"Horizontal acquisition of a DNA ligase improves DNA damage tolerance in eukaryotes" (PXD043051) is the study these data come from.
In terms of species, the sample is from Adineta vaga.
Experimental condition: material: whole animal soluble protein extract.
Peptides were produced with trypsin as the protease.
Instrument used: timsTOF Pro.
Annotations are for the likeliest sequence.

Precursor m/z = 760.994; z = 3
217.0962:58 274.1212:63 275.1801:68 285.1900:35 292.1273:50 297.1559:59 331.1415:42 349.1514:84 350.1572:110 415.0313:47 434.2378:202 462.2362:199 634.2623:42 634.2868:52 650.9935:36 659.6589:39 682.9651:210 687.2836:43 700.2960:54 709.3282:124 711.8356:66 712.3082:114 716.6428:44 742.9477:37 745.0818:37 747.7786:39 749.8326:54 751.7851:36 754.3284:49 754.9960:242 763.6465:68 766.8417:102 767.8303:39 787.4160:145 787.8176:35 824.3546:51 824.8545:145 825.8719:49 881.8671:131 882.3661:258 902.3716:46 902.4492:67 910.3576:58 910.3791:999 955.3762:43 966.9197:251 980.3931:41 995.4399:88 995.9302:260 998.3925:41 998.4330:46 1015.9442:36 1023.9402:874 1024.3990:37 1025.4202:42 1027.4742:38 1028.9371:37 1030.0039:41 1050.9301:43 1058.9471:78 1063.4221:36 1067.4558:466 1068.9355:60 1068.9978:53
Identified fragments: {"910.3791": "y15(2+)", "1023.9402": "y18(2+)", "1067.4558": "y19(2+)", "882.3661": "y14(2+) 13C", "966.9197": "y16(2+)", "754.9960": "precursor-H2O(3+)", "682.9651": "y18(3+)", "434.2378": "a5", "462.2362": "b5", "787.4160": "y6", "881.8671": "y14(2+)", "709.3282": "y11(2+)", "766.8417": "y12(2+)", "995.4399": "y17(2+)", "349.1514": "b4", "1058.9471": "y19-NH3(2+)", "902.4492": "y7", "274.1212": "b3-H2O", "217.0962": "b2-H2O", "634.2868": "b7", "824.3546": "y13(2+)", "292.1273": "b3", "331.1415": "b4-H2O", "747.7786": "b14(2+)"}
Peptide call: FSGGLGDDDDREDDNQAWLR
How sure: confident
Close rivals: none in contention
Modifications: none | Formula: C94H137N29O38 | Explained intensity: 68% | Bond coverage: 11 of 19 | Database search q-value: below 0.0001 | Measured neutral mass: 2279.960 Da | Residues whose order the peaks leave open: D10-D13, N15-R20